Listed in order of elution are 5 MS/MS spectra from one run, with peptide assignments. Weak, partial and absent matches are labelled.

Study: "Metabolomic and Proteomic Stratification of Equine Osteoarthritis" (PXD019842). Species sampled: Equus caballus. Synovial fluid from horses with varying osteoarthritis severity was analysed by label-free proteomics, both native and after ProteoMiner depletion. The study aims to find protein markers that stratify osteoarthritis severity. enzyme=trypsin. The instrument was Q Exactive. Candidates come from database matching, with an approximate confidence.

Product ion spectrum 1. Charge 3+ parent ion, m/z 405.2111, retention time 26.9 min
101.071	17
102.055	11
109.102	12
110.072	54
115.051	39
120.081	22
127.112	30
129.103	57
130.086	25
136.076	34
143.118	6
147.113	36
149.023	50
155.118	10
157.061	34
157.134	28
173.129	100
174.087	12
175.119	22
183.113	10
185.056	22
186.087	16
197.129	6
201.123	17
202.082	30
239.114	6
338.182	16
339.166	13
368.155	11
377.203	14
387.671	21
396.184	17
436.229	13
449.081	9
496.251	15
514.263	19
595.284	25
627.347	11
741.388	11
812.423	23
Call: SNTVANLHTEK
Match probability: 0.99
Ions assigned:
Imm-E: 102.06
Imm-H: 110.07
y1-H2O: 129.10
y1-NH3: 130.09
y1: 147.11
a2: 174.09
b2-NH3: 185.06
b2: 202.08
internal HTE: 368.16
y3: 377.20
internal ANLH: 436.23
y4-H2O: 496.25
y4: 514.26
y5: 627.35
y6: 741.39
y7: 812.42

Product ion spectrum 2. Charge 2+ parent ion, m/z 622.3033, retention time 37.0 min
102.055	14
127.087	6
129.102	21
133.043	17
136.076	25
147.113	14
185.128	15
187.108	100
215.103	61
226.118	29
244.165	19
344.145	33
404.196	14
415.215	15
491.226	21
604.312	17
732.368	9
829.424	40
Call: DVEAPQISC[Carbamidomethyl]PK
Match probability: 0.99
Ions assigned:
Imm-E: 102.06
y1-H2O: 129.10
Imm-C(cam): 133.04
y1: 147.11
a2: 187.11
b2: 215.10
internal PQ: 226.12
y2: 244.17
b3: 344.15
y3: 404.20
y7++: 415.22
y4: 491.23
y5: 604.31
y6: 732.37
y7: 829.42

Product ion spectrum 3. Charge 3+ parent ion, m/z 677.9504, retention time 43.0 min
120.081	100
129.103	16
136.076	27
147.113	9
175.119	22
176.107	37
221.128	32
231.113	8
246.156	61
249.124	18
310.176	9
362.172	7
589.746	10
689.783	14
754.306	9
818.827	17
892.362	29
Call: FTFEEAEEEC[Carbamidomethyl]ENRDAR
Match probability: 0.90
Ions assigned:
Imm-F: 120.08
y1: 175.12
a2: 221.13
b2-H2O: 231.11
y2: 246.16
b2: 249.12
y9++: 589.75
y11++: 689.78
y12++: 754.31
y13++: 818.83
y14++: 892.36

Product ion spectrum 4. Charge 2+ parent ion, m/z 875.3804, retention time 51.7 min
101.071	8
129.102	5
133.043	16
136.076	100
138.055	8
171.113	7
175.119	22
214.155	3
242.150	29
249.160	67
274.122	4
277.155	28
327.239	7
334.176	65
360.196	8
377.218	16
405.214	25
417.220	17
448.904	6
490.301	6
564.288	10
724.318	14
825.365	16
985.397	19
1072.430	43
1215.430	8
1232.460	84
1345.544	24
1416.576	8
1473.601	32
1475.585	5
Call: unidentified

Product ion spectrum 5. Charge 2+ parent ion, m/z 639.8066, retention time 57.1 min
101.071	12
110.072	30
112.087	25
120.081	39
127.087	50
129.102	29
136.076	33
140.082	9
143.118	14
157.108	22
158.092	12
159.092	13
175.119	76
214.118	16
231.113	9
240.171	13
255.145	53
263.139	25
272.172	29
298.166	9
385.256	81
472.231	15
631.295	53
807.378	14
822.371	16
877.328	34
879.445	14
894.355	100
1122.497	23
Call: RWEFC[Carbamidomethyl]DIPR
Match probability: 0.99
Ions assigned:
Imm-R-NH3: 112.09
Imm-F: 120.08
y1-H2O: 157.11
y1-NH3: 158.09
Imm-W: 159.09
y1: 175.12
y2-NH3: 255.15
y2: 272.17
y3: 385.26
b3: 472.23
precursor-NH3++: 631.30
y6: 807.38
b6-NH3: 877.33
b6: 894.36
y8: 1122.50